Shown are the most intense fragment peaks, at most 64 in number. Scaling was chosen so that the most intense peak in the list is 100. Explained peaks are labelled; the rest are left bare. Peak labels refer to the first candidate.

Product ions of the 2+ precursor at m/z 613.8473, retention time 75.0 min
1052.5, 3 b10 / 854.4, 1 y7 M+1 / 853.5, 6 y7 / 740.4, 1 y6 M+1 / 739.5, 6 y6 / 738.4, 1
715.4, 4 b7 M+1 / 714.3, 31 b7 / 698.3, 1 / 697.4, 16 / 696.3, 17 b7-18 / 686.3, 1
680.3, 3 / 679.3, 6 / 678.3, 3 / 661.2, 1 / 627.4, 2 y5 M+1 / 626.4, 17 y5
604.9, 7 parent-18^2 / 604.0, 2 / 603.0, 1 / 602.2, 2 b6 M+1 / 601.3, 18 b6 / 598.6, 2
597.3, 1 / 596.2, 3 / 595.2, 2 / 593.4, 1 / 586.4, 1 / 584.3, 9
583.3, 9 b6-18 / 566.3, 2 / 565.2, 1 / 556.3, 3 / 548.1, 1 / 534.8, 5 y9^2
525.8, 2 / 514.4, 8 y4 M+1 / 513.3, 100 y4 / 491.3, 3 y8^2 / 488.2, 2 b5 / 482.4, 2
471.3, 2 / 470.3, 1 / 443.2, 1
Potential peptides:
  SASQNLIPQLR: 0.50
  SASQNIIPQLR: 0.50
Observed mass: 1225.680 Da

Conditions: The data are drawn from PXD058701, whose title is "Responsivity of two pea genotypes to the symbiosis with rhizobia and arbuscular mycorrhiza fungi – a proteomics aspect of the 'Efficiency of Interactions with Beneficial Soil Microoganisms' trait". Biological source: Lathyrus oleraceus. Sample conditions: strain: k-3358 (low responsive); material: root; treatment: non-inoculated control; time: 4 weeks growth; medium: non-sterile soil. Digestion of the proteins employed trypsin. MS/MS on LTQ Orbitrap, fragmentation by CID. Fragments were measured at unit resolution, so match them within 0.5 m/z.